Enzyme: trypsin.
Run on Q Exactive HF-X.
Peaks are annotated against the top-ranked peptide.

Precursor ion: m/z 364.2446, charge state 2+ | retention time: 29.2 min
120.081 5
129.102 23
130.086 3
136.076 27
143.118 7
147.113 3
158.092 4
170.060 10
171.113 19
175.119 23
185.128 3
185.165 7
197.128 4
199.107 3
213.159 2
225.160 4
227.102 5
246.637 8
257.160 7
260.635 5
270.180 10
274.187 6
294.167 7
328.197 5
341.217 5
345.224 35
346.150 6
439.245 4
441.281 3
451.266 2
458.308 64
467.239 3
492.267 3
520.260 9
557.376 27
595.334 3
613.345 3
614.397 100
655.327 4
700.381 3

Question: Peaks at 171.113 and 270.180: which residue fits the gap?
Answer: For a gap of 99.067, the match is valine (V), with residue mass 99.068.

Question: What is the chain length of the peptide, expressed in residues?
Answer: Its length is 7 residues.

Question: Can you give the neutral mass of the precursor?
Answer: 726.475 Da, where the mass equals 2 times (m/z − 1.00728).

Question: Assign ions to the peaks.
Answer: {"175.119": "y1 +R", "274.187": "y2 +V", "345.224": "y3 +A", "458.308": "y4 +L", "557.376": "y5 +V", "614.397": "y6 +G", "171.113": "b2 +LG", "270.180": "b3 +V", "158.092": "y1-17", "257.160": "y2-17", "328.197": "y3-17", "441.281": "y4-17", "143.118": "a2", "185.128": "int(LA)", "185.165": "int(VL-28)", "213.159": "int(VL)", "341.217": "int(GVLA)"}

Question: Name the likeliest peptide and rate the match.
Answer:
1) LGVLAVR: 95%